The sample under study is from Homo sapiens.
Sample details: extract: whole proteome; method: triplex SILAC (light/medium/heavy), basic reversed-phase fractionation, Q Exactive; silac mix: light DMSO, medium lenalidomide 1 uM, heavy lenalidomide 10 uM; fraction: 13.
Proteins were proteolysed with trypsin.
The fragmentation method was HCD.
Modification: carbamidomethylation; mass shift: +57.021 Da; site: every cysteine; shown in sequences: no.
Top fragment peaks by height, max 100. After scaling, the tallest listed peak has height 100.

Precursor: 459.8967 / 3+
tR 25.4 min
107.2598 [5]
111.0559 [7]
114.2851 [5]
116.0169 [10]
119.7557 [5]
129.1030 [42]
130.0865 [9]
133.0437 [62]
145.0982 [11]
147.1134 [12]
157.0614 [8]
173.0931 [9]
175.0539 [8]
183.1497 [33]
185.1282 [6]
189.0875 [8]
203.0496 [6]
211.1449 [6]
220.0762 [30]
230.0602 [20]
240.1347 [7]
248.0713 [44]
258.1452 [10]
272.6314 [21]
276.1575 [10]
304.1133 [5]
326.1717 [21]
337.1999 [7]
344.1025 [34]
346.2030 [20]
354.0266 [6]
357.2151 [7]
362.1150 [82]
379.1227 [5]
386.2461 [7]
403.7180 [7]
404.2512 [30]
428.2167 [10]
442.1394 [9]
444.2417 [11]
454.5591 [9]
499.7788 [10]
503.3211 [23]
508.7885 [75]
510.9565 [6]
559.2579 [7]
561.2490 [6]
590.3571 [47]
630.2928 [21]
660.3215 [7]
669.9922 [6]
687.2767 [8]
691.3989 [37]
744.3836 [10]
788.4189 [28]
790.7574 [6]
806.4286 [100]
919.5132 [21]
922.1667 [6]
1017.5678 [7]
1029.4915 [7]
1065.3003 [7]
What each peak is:
- 147.1134: y1 +K
- 276.1575: y2 +E
- 404.2512: y3 +K
- 503.3211: y4 +V
- 590.3571: y5 +S
- 691.3989: y6 +T
- 346.2030: y6(2+)
- 806.4286: y7 +D
- 403.7180: y7(2+)
- 919.5132: y8 +L
- 508.7885: y9(2+) +P
- 248.0713: b2 +CS
- 362.1150: b3 +N
- 687.2767: b6 +PLD
- 129.1030: y1-H2O
- 130.0865: y1-NH3
- 258.1452: y2-H2O
- 386.2461: y3-H2O
- 337.1999: y6-H2O(2+)
- 788.4189: y7-H2O
- 499.7788: y9-H2O(2+)
- 230.0602: b2-H2O
- 344.1025: b3-H2O
- 442.1394: b4-NH3
- 133.0437: a1
- 220.0762: a2
- 183.1497: int(PL-CO)
- 189.0875: int(TS)
- 211.1449: int(PL)
- 304.1133: int(DTS)
- 326.1717: int(PLD)
- 357.2151: int(VKE)
Peptide: CSNPLDTSVKEK
How sure: 0.99
PTMs: only the fixed ones
Monoisotopic mass: 1376.6606 Da
Mass error: +5.6 ppm
Explained intensity: 78%
Bonds covered: 10 of 11
Protein's organism: Homo sapiens
Neutral mass: 1376.668 Da